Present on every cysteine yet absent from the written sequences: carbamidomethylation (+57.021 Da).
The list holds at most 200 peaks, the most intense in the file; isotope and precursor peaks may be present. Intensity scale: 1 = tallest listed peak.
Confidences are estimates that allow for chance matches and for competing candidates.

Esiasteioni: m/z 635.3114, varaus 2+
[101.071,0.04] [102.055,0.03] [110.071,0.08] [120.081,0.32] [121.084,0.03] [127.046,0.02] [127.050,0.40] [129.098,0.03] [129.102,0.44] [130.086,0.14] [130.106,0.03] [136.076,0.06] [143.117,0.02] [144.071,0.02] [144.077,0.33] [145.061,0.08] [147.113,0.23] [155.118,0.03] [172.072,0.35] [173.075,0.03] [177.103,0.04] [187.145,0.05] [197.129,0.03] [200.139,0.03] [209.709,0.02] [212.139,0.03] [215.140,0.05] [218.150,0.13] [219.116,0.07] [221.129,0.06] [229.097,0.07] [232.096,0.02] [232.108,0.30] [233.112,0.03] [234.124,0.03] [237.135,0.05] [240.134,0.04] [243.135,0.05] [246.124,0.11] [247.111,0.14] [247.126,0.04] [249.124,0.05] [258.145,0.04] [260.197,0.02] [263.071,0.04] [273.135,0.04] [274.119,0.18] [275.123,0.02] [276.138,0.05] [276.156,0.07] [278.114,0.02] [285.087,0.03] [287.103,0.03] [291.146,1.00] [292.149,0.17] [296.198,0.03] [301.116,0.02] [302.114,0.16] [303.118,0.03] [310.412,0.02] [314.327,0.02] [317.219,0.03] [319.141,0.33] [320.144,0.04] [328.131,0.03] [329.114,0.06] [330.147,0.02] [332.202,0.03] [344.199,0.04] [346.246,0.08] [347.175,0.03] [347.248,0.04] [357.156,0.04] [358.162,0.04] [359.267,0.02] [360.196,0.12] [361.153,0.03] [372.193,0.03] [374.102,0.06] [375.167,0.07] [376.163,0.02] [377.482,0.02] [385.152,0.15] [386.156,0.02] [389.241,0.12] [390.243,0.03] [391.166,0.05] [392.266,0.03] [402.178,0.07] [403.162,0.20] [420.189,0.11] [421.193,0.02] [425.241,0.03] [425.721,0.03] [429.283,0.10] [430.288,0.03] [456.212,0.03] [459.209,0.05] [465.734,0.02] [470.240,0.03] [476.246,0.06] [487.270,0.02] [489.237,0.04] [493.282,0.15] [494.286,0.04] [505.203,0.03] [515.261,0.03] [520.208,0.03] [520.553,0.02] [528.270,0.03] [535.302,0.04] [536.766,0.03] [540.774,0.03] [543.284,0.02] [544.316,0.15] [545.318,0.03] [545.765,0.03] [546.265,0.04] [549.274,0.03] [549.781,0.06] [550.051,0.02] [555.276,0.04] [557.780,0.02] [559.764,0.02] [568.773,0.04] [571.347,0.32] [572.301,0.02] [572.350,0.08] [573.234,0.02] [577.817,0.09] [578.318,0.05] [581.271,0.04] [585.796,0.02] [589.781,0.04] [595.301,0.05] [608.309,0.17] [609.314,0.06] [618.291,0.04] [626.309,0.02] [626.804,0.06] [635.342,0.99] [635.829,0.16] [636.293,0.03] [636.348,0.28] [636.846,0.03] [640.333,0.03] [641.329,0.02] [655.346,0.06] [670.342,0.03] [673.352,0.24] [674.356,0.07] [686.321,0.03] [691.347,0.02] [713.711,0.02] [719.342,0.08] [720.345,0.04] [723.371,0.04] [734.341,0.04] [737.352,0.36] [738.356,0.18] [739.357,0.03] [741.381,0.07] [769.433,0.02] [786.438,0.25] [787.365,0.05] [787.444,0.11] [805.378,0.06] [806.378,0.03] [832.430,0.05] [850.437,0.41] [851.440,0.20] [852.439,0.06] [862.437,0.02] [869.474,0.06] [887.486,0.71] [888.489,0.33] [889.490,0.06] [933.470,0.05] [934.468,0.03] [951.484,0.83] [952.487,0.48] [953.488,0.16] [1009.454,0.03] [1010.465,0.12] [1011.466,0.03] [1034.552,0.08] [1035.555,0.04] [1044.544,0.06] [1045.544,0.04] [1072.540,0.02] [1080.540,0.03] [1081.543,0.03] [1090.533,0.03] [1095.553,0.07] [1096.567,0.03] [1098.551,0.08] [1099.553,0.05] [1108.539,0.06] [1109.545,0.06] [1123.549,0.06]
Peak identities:
* 147.113 = y1 +K
* 276.156 = y2 +E
* 389.241 = y3 +L
* 360.196 = y6 2+ +KSN[+0.9840]
* 850.437 = y7 +M
* 425.721 = y7 2+
* 951.484 = y8 +T
* 476.246 = y8 2+
* 1098.551 = y9 +F
* 549.781 = y9 2+
* 129.102 = y1-H2O
* 130.086 = y1-NH3
* 258.145 = y2-H2O
* 832.430 = y7-H2O
* 933.470 = y8-H2O
* 1080.540 = y9-H2O
* 540.774 = y9-H2O 2+
* 301.116 = b2-H2O
* 375.167 = b6-NH3 2+
* 626.309 = prec-H2O 2+
* 347.175 = internal-MKS
* 358.162 = internal-N[+0.9840]LE
* 102.055 = imm. E
* 120.081 = imm. F
* 121.084 = imm. F M+1
* 130.106 = y1-H2O M+1
* 390.243 = y3 M+1
* 851.440 = y7 M+1
* 852.439 = y7 M+2
* 934.468 = y8-H2O M+1
* 952.487 = y8 M+1
* 953.488 = y8 M+2
* 1081.543 = y9-H2O M+1
* 1099.553 = y9 M+1
Leading candidate: [+42.0106]-EFTMKSN[+0.9840]LEK - 0.90
Explained intensity: 24%; Precursor neutral mass: 1268.608 Da; Order taken from the database: K5-N7

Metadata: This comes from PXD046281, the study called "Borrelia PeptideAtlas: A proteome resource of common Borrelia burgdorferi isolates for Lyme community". Source organism: Borreliella burgdorferi. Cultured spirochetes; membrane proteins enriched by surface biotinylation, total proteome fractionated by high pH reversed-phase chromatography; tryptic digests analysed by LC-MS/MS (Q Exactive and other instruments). The sample: run type: fraction series; strain: B31-5A4; extract: total proteome, high pH reversed-phase fractionation; fraction: fraction 13.